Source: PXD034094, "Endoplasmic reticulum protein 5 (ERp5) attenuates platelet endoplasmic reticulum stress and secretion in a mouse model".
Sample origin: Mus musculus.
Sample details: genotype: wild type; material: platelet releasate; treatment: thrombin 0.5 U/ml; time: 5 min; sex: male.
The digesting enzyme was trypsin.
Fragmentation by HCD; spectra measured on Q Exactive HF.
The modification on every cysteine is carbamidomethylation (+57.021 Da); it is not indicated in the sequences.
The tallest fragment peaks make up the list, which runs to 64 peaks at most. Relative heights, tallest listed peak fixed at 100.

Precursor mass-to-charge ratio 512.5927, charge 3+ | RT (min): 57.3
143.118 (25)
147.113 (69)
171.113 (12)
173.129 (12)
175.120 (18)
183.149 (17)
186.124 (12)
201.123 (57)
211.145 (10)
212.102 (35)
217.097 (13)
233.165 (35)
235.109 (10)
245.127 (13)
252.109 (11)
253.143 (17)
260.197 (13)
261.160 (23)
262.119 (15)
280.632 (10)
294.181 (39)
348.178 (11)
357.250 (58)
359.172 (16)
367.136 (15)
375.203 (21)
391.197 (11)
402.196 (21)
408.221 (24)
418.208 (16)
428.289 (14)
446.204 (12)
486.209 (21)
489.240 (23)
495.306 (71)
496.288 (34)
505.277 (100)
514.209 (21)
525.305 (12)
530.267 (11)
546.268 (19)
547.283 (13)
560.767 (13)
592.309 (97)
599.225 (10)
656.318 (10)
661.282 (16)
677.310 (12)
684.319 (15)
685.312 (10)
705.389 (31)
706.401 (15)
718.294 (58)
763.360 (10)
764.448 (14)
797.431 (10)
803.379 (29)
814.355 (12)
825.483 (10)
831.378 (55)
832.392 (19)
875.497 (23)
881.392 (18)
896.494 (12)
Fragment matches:
- y(1), 147.113
- a(2), 235.109
- y(4)(2+), 253.143
- y(2), 294.181
- int PNF, 359.172
- int DNH, 367.136
- y(3)-NH3, 391.197
- y(3), 408.221
- int SPNF, 446.204
- a(4), 486.209
- y(4), 505.277
- b(4), 514.209
- y(5), 592.309
- y(6), 705.389
- b(6), 718.294
- a(7), 803.379
- b(7)-NH3, 814.355
- b(7), 831.378
- y(8), 875.497
Leading candidate: FDNHFGLISPNFK
Assignment confidence: 99%
Competing matches: none found
Modifications: none; Chemical formula: C73H102N18O19; Explained intensity: 44%; Bond coverage: 9 of 12; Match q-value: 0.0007; Neutral mass: 1534.756 Da; Peptide ends: one end was not made by the enzyme; Residues the ladder does not order: F1-H4